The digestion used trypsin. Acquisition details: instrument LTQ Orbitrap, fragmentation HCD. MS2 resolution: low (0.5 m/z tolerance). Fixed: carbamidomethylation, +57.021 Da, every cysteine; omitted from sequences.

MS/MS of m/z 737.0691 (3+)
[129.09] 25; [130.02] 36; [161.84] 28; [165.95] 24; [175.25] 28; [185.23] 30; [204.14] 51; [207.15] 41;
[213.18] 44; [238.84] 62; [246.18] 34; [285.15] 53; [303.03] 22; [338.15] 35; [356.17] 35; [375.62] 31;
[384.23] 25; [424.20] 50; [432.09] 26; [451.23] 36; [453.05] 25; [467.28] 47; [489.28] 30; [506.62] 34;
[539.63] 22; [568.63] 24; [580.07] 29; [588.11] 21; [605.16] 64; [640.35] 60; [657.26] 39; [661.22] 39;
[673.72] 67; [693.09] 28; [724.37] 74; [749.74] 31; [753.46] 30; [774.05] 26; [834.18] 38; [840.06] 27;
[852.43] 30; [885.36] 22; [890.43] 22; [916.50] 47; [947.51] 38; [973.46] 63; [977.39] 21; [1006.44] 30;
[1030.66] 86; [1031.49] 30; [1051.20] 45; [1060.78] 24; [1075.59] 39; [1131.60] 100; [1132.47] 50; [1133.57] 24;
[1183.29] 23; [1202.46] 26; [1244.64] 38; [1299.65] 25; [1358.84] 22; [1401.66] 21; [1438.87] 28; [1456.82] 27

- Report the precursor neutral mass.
  2208.185 Da, which is the difference m/z − 1.00728 multiplied by 3.

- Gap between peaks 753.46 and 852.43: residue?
  With a residue mass of 99.07, valine (V) matches the gap of 98.97.

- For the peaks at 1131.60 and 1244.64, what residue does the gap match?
  Between the peaks lies a gap of 113.04, matching leucine or isoleucine (L/I), for which the residue mass is 113.08.

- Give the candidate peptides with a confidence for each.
  1) QGVQQVLVLITGGPSQDDAKR - 0.99

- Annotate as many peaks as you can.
  y1 = 175.25 | b3 = 285.15 | y3-H2O = 356.17 | y4 = 489.28 | b6 = 640.35 | b7 = 753.46 | b8 = 852.43 | y8 = 916.50 | y9 = 973.46 | y11 = 1131.60 | y11 isotope = 1132.47 | y12 = 1244.64 | y14 = 1456.82

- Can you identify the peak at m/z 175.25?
  m/z 175.25 = y1; the last residue (R), charge 1+.

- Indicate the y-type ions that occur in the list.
  y1, y4, y8, y9, y11, y12 and y14.

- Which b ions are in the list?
  b3, b6, b7 and b8.

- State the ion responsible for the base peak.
  The peak at m/z 1131.60 is the ion y11, which here means the last 11 residues (TGGPSQDDAKR), charge 1+.